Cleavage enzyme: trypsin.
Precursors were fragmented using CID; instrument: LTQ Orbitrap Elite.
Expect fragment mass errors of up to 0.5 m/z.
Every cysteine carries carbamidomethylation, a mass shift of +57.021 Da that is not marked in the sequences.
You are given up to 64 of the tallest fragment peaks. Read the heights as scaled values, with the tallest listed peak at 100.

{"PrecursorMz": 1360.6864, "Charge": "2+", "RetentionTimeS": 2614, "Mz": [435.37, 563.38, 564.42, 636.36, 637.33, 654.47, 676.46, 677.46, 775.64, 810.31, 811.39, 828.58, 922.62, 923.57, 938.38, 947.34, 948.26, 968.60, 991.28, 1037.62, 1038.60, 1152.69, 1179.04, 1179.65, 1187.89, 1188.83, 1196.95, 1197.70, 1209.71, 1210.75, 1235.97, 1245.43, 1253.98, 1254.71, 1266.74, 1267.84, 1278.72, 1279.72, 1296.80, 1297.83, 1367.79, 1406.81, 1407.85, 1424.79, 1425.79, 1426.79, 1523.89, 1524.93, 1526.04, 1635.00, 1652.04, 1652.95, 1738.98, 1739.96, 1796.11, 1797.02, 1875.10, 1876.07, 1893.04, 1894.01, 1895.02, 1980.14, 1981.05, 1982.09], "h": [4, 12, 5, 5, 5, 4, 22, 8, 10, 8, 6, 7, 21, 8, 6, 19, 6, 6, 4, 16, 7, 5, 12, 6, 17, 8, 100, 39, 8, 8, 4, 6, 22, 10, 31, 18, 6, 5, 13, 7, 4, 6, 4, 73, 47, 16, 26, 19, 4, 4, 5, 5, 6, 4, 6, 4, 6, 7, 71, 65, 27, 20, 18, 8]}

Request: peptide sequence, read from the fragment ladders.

Neutral mass 2719.358 Da (precursor m/z 1360.6864, 2+).

Reading from the C-terminal end, the y series starts at water plus a proton (19.018):
y? 435.37: +416.35 = a gap that this step does not resolve
y? 563.38: +128.01 = K/Q
y? 676.46: +113.08 = L/I
y? 775.64: +99.18 = V
y? 922.62: +146.98 = F
y? 1037.62: +115.00 = D
y? 1152.69: +115.07 = D
y? 1209.71: +57.02 = G
y? 1266.74: +57.03 = G
y? 1367.79: +101.05 = T
y? 1424.79: +57.00 = G
y? 1523.89: +99.10 = V
y? 1652.04: +128.15 = K/Q
y? 1738.98: +86.94 = S
y? 1796.11: +57.13 = G
y? 1893.04: +96.93 = P
y? 1980.14: +87.10 = S
Final y -> MH+: 740.23 = a gap that this step does not resolve

From a start of one proton (1.007), the b ions read from the N-terminal end:
b? 654.47: +653.46 = a gap that this step does not resolve
b? 828.58: +174.11 = maybe S + S
b? 1197.70: +369.12 = a gap that this step does not resolve
b? 1296.80: +99.10 = V

b 654.47 plus y 1980.14 differs from the neutral mass plus two protons by 86.76 = S

Combined: {653.46}SSPGS(K/Q)VGTGGDDFVL(K/Q){416.35}. These steps give only the mass of each gap. L is written for L/I.

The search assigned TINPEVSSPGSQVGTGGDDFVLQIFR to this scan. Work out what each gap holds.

TINPEV accounts for the 653.46 gap (calc. 653.338).
IFR accounts for the 416.35 gap (calc. 416.254).
Whole peptide: calculated 2719.345 Da, measured 2719.358.

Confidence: firm
Marked peaks: y3 at 435.37 | y4 at 563.38 | y4 13C at 564.42 | b6-H2O at 636.36 | b6-NH3 at 637.33 | b6 at 654.47 | y5 at 676.46 | y5 13C at 677.46 | y6 at 775.64 | b8 at 828.58 | y7 at 922.62 | y7 13C at 923.57 | y18++ at 947.34 | y8 at 1037.62 | y8 13C at 1038.60 | y9 at 1152.69 | b12-H2O at 1179.65 | y23-H2O++ at 1187.89 | y23++ at 1196.95 | b12 at 1197.70 | y10 at 1209.71 | y10 13C at 1210.75 | y24++ at 1253.98 | y11 at 1266.74 | y11 13C at 1267.84 | b13-H2O at 1278.72 | b13 at 1296.80 | b13 13C at 1297.83 | y12 at 1367.79 | y13-H2O at 1406.81 | y13 at 1424.79 | y13 13C at 1425.79 | y14 at 1523.89 | y14 13C at 1524.93 | y15-NH3 at 1635.00 | y15 at 1652.04 | y15 13C at 1652.95 | y16 at 1738.98 | y16 13C at 1739.96 | y17 at 1796.11 | y17 13C at 1797.02 | y18-H2O at 1875.10 | y18 at 1893.04 | y18 13C at 1894.01 | y19 at 1980.14 | y19 13C at 1981.05